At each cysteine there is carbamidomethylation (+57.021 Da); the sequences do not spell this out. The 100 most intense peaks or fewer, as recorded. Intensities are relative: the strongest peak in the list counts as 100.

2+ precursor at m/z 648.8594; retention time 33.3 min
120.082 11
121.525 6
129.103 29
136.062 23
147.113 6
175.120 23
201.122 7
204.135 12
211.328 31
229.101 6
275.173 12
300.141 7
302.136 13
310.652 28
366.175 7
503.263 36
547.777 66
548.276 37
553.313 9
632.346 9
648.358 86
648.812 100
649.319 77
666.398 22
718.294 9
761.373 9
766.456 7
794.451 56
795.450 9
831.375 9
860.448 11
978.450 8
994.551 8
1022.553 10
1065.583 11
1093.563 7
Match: RGEPILQPMAGK
Assignment confidence: 98%
Alternatives: nothing close
Modifications: none; Calculated mass: 1295.7020 Da; Bonds covered: 6 of 11; Taxon: Brucella abortus; Neutral mass: 1295.704 Da; Order not shown by the fragments: R1-I5, P8-M9
Peak annotations: y1 147.11 | y2 204.14 | y3 275.17 | y5 503.26 | b5 553.31 | b6 666.40 | b7 794.45 | b9 1022.55 | y1-H2O 129.10 | y10-H2O 1065.58 | a7 766.46 | a9 994.55 | PMA internal 300.14 | b7 iso1 795.45

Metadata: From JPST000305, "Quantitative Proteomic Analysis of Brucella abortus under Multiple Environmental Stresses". Sample organism: Brucella abortus. Recorded for this sample: strain: 104-M; material: cells. The digestion used trypsin. Spectra from Q Exactive.